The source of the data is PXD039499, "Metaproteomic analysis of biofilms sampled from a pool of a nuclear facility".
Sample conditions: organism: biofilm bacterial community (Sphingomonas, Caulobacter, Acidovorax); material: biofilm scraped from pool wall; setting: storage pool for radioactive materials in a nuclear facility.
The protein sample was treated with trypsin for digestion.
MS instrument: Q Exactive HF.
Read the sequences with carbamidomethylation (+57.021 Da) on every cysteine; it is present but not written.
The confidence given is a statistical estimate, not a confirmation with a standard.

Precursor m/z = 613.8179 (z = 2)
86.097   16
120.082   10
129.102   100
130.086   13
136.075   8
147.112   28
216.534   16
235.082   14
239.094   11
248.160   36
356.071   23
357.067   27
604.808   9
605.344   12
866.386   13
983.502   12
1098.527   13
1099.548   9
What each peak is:
L/I immonium 86.10
F immonium 120.08
y1-H2O 129.10
y1-NH3 130.09
y1 147.11
y2 248.16
precursor-H2O(2+) 604.81
b8 866.39
y9 983.50
y10 1098.53
Candidates, best first:
#1 KDGSTETFLTK (0.99)
Modifications: none
Molecular formula: C53H87N13O20
Calculated monoisotopic mass: 1225.6190 Da
Matched intensity: 68%
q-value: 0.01
Precursor neutral mass: 1225.621 Da